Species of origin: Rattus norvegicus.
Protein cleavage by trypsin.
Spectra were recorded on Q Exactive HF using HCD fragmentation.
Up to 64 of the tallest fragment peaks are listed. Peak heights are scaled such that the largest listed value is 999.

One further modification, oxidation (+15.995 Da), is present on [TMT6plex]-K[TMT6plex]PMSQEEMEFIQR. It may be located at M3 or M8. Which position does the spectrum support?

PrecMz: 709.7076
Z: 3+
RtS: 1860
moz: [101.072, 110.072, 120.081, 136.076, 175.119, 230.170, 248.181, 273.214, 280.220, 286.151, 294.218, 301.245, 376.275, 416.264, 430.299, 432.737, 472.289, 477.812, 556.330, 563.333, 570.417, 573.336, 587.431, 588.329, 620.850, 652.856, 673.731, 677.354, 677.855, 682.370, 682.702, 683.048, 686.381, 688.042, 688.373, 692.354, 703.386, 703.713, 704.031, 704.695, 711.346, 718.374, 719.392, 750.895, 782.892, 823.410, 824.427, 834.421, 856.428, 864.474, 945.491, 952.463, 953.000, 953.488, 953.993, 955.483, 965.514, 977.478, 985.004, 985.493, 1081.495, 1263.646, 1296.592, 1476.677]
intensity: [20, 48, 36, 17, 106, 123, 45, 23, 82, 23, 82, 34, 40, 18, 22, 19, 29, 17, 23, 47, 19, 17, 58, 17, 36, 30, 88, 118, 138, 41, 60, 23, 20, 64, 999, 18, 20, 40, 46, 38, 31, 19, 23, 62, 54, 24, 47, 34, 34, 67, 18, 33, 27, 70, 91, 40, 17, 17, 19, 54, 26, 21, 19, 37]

The fragment evidence, b7++ at 652.856, y7 at 952.463 and y8 at 1081.495, agrees with M3 but not with M8. The modification lies on M3, hence [TMT6plex]-K[TMT6plex]PM[Oxidation]SQEEMEFIQR.

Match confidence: 99%
Peak labels: 101.072 is imm Q | 120.081 is imm F | 175.119 is y1 | 230.170 is cleaved tag | 286.151 is y2-NH3 | 294.218 is b1++ | 416.264 is y3 | 563.333 is y4 | 587.431 is b1 | 588.329 is b6++ | 652.856 is b7++ | 688.373 is precursor-CH4SO+++ | 703.713 is precursor-H2O+++ | 704.031 is precursor-NH3+++ | 718.374 is b8++ | 782.892 is b9++ | 823.410 is y6 | 856.428 is b10++ | 952.463 is y7 | 1081.495 is y8 | 1296.592 is y10 | 1476.677 is y12-CH4SO